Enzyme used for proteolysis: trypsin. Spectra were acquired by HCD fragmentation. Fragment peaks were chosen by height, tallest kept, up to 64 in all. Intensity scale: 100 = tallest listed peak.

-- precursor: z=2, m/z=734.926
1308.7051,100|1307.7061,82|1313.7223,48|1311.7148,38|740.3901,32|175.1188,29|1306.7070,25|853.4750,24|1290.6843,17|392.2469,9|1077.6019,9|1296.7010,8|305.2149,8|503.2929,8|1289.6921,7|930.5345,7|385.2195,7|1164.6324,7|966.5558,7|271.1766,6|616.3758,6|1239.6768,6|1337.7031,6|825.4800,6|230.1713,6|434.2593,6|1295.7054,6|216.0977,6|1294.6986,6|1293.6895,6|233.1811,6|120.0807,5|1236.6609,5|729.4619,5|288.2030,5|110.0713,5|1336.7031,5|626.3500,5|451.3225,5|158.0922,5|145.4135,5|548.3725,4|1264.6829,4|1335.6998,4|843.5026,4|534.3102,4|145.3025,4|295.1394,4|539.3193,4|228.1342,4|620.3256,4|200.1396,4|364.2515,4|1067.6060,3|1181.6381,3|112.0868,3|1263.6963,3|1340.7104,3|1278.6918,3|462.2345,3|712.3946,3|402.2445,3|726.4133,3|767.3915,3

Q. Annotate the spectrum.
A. 175.1188 is y_1 +R | 288.2030 is y_2 +L | 402.2445 is y_3 +N | 503.2929 is y_4 +T | 616.3758 is y_5 +I | 729.4619 is y_6 +L | 843.5026 is y_7 +N | 930.5345 is y_8 +S | 1077.6019 is y_9 +F | 392.2469 is b_1 +(tmtpro)-S | 539.3193 is b_2 +F | 626.3500 is b_3 +S | 740.3901 is b_4 +N | 853.4750 is b_5 +L | 966.5558 is b_6 +I | 1067.6060 is b_7 +T | 1181.6381 is b_8 +N | 158.0922 is y_1-NH3 | 271.1766 is y_2-NH3 | 385.2195 is y_3-NH3 | 1164.6324 is b_8-NH3 | 364.2515 is a_1 | 712.3946 is a_4 | 825.4800 is a_5 | 726.4133 is p-NH3 2+ | 462.2345 is internal FSNL | 112.0868 is R-NH3 immonium | 120.0807 is F immonium | 305.2149 is intact tag

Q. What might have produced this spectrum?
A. (tmtpro)-SFSNLITNLR (very high, 99%)